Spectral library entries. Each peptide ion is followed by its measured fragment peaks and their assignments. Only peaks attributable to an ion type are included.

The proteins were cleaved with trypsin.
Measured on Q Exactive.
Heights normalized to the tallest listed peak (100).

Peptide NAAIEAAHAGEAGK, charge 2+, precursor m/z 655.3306
  110.071; 25.0 Imm-H
  129.102; 25.2 y1-H2O+
  130.087; 8.9 y1-NH3+
  147.113; 12.2 y1+
  157.134; 17.9 AI-CO internal
  158.093; 45.9 a2+
  169.061; 6.7 b2-NH3+
  185.128; 5.2 AI internal
  186.087; 100.0 b2+
  201.086; 4.3 EA internal
  204.135; 12.3 y2+
  209.104; 9.5 AH internal
  229.130; 6.5 a3+
  240.098; 10.8 b3-NH3+
  257.125; 61.1 b3+
  275.172; 14.1 y3+
  280.140; 8.5 AAH internal
  314.173; 4.1 AIE internal
  461.237; 19.2 y5+
  532.273; 20.3 y6+
  669.333; 22.7 y7+
  740.370; 20.0 y8+
  940.446; 25.1 y10+
  1124.569; 8.2 y12+
Certainty: 99%

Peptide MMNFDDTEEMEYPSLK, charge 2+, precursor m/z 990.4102
  104.054; 34.0 Imm-M
  120.081; 21.3 Imm-F
  129.103; 9.1 y1-H2O+
  130.087; 4.2 y1-NH3+
  136.076; 6.8 Imm-Y
  147.113; 10.6 y1+
  157.098; 1.8 PS-CO internal
  167.081; 8.6 PS-H2O internal
  185.092; 11.1 PS internal
  234.124; 20.8 NF-CO internal
  235.094; 34.4 a2+
  242.187; 1.8 y2-H2O+
  243.080; 2.1 EM-H2O internal
  246.092; 14.4 MN internal
  259.093; 3.7 EE internal
  260.197; 12.3 y2+
  261.091; 7.7 EM internal
  262.119; 9.5 NF internal
  263.088; 25.0 b2+
  280.167; 10.2 PSL-H2O internal
  298.177; 6.7 PSL internal
  329.219; 2.0 y3-H2O+
  332.112; 2.1 DDT internal
  347.230; 13.6 y3+
  377.132; 26.9 b3+
  390.133; 4.5 EEM internal
  424.155; 3.3 MEY internal
  426.272; 10.6 y4-H2O+
  444.283; 100.0 y4+
  475.167; 2.6 DTEE internal
  589.334; 4.7 y5-H2O+
  607.347; 31.4 y5+
  736.385; 7.5 y6+
  867.428; 6.6 y7+
  996.466; 5.5 y8+
  1125.501; 5.1 y9+
  1341.573; 2.7 y11+
  1342.586; 2.8 y11+ 13C
  1456.596; 3.4 y12+
Certainty: 99%

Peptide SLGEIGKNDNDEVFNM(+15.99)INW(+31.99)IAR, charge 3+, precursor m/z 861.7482
  102.056; 14.9 Imm-E
  120.081; 93.0 Imm-F
  158.094; 7.2 y1-NH3+
  173.129; 100.0 a2+
  175.120; 34.8 y1+
  183.114; 6.1 b2-H2O+
  187.072; 16.2 GE internal
  201.124; 30.6 b2+
  230.077; 6.7 ND internal
  246.156; 18.1 y2+
  258.146; 16.3 b3+
  262.087; 7.5 NM(+15.99) internal
  262.119; 11.7 FN internal
  300.156; 12.0 LGE internal
  359.240; 7.1 y3+
  387.188; 26.4 b4+
  446.203; 6.5 INW(+31.99) internal
  560.283; 20.9 y4-NH3+
  577.313; 6.3 y4+
  691.352; 54.2 y5+
  804.436; 57.5 y6+
  887.473; 13.8 y7-CH4SO+
  1148.582; 47.6 y9-CH4SO+
  1272.572; 7.0 b12+
Certainty: 90%